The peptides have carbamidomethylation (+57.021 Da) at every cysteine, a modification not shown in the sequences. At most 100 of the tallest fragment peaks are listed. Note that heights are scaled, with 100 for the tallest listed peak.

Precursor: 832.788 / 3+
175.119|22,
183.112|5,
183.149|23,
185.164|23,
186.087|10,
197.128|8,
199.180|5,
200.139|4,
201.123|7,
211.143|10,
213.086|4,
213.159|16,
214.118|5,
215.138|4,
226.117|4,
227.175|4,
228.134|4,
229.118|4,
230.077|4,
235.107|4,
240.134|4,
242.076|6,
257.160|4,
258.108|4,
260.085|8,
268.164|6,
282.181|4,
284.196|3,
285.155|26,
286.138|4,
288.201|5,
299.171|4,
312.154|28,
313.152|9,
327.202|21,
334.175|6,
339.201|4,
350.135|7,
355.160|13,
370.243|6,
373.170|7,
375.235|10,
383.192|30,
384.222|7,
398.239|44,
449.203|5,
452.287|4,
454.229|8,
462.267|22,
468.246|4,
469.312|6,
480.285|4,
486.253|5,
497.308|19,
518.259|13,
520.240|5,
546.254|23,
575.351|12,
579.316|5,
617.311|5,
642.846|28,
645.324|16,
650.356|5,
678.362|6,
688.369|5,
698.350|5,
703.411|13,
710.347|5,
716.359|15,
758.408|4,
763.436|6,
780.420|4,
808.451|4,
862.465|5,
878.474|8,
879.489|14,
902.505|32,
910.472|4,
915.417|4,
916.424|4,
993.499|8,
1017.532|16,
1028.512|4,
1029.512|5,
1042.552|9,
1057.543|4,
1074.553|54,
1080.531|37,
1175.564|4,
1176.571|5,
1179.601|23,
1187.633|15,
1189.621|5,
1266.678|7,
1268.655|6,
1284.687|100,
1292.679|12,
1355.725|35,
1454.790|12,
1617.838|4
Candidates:
#1 IVNAVPVDAYVAPLGDAQQISSLR, 0.99
Monoisotopic mass: 2495.3384 Da | Explained intensity: 73% | Bond coverage: 19 of 23 | From protein: Alanine--tRNA ligase (PTTT1_LOCUS14719, A0A8J9T9Q1) | Protein positions: 486-509 | Species: Phaeodactylum tricornutum | Precursor neutral mass: 2495.342 Da | Order taken from the database: I1-V2, P6-D8, A17-Q18
What each peak is:
y1	175.12
int(IS-H2O)	183.11
int(PL-CO)	183.15
a2	185.16
int(NA)	186.09
int(VP)	197.13
int(IS)	201.12
int(PL)	211.14
b2	213.16
int(VN)	214.12
int(AY)	235.11
int(AVP)	268.16
int(APL)	282.18
int(VNA)	285.16
int(VDA)	286.14
y2	288.20
int(PVD)	312.15
b3	327.20
int(AYV)	334.18
int(APLG)	339.20
int(DAY)	350.14
a4	370.24
y3	375.24
int(PVDA)	383.19
int(VNAV)	384.22
b4	398.24
int(VDAY)	449.20
int(PLGDA)	454.23
y4	462.27
a5	469.31
b5-NH3	480.29
b5	497.31
int(PVDAY)	546.25
y5	575.35
y12 2+	642.85
int(PVDAYV)	645.32
y13 2+	678.36
y6	703.41
b8	808.45
b9-NH3	862.47
b9	879.49
y8	902.51
y9	1017.53
b10	1042.55
y10	1074.55
y11	1187.63
y12-H2O	1266.68
y12	1284.69
b13-NH3	1292.68
y13	1355.73
y14	1454.79
y15	1617.84

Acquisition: organism=Phaeodactylum tricornutum. Peptides were generated by digestion with trypsin. Recorded on Q Exactive Plus.